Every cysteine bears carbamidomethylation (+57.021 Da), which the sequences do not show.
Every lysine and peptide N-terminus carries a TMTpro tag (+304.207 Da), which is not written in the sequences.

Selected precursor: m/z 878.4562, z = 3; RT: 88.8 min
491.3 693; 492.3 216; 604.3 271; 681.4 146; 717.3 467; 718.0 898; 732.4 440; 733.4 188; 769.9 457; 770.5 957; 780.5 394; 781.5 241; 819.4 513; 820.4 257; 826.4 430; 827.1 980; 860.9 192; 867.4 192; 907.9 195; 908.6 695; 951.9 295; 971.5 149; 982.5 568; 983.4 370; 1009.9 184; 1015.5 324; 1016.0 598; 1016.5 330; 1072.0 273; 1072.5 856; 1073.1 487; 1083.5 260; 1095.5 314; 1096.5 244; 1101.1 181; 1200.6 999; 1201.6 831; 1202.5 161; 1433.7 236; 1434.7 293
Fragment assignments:
* 491.3 = y5
* 604.3 = y6 +I
* 732.4 = y8 +GA
* 819.4 = y9 +S
* 982.5 = y10 +Y
* 1095.5 = y11 +L
* 1433.7 = y14 +PQI
* 717.3 = y14++
* 681.4 = b4
* 780.5 = b5 +V
* 867.4 = b6 +S
* 1200.6 = b9 +FGE
* 769.9 = b12++ +PQI
* 826.4 = b13++ +L
* 907.9 = b14++ +Y
* 951.9 = b15++ +S
* 1016.0 = b17++ +GA
* 1072.5 = b18++ +I
* 1101.1 = b19++ +G
* 971.5 = b16-H2O++ or b16-NH3++
* 492.3 = y5 iso1
* 733.4 = y8 iso1
* 781.5 = b5 iso1
* 820.4 = y9 iso1
* 983.4 = y10 iso1
* 1096.5 = y11 iso1
* 1201.6 = b9 iso1
Match: AAYAVSFGEPQILYSGAIGDGSR, very strong, 99%
Modifications: only the fixed ones
Precursor error: +0.4 ppm
Share of listed intensity explained: 64%
Cleavages seen: 11 of 22
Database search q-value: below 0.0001
Protein match: UPF0182 protein KY5_5326 (KY5_5326, A0A291QFT9)
Position in protein: 534-556
Species: Streptomyces formicae

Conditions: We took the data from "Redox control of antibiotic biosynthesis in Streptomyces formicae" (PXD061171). Organism(s): Streptomyces formicae. The sample: material: whole-cell biomass; medium: SFM agar; time: 5 days growth. Digest: trypsin. The measurements used Orbitrap Eclipse as the mass spectrometer and CID for fragmentation. Fragment tolerance: 0.5 m/z.